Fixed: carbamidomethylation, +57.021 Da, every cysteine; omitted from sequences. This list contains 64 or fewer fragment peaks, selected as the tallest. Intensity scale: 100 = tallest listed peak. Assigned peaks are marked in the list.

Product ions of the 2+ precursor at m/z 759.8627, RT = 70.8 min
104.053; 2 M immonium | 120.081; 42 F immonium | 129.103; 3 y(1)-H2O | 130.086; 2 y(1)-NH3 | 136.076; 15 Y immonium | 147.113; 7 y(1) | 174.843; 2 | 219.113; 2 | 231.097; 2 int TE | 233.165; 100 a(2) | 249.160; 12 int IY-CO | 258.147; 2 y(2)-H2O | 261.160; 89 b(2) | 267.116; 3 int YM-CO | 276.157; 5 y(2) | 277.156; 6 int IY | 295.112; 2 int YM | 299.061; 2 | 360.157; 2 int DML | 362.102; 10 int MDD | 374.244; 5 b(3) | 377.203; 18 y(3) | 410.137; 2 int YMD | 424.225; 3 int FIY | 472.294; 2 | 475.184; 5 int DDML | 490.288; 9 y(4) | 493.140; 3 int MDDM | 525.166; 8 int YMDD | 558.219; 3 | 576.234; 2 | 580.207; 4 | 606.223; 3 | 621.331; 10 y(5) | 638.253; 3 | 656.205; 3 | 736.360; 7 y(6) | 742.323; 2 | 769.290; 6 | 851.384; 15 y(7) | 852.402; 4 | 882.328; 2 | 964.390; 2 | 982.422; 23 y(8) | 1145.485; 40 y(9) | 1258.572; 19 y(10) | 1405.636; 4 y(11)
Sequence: IFIYMDDMLTEK
Confidence: firm
Molecular formula: C69H107N13O21S2
Monoisotopic mass: 1517.7146 Da
Precursor error: -2.5 ppm
From protein: Merozoite surface protein MSA180 (PF3D7_1014100, Q8IJQ4)
Organism: Plasmodium falciparum
Neutral mass: 1517.711 Da

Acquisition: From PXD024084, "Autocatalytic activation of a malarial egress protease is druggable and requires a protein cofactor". Species of origin: Plasmodium falciparum 3D7. Protein digestion was performed with trypsin. Spectra from Orbitrap Fusion Lumos, fragmentation method HCD.